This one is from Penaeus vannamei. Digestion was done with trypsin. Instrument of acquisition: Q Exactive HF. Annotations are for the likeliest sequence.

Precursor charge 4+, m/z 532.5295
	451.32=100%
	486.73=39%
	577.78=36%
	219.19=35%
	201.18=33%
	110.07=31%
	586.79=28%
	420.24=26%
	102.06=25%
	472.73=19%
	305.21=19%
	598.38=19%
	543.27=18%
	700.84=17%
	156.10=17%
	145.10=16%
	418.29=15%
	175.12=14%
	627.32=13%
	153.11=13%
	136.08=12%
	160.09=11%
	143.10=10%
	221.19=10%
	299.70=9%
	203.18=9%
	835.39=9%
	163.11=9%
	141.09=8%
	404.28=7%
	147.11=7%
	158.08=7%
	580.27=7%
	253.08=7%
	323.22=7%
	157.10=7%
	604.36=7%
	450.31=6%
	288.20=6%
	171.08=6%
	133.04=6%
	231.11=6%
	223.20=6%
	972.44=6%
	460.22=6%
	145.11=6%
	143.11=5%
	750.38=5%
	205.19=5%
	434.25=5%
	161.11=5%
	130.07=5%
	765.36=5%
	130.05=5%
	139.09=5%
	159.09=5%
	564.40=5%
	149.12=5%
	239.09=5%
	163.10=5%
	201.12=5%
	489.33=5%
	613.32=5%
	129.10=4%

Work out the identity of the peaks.
451.32 (y1), 598.38 (y2), 299.70 (y2^2), 420.24 (b1), 580.27 (b2), 835.39 (b5), 972.44 (b6), 486.73 (b6^2), 543.27 (b7^2), 586.79 (b8^2), 700.84 (b10^2), 765.36 (b11^2), 577.78 (b8-H2O^2), 627.32 (b9-H2O^2), 201.12 (int. LS), 102.06 (imm. E), 110.07 (imm. H), 133.04 (imm. C(cam)), 305.21 (whole tag)

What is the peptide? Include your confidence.
(+304.21)-DC(+57.02)PTGHLSVEEFK(+304.21) (prob. 0.99)

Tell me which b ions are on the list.
b1, b2, b5, b6, b7, b8, b10 and b11.

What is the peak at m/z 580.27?
m/z 580.27 is assigned as b2, that is, the first 2 residues (DC), charge 1+.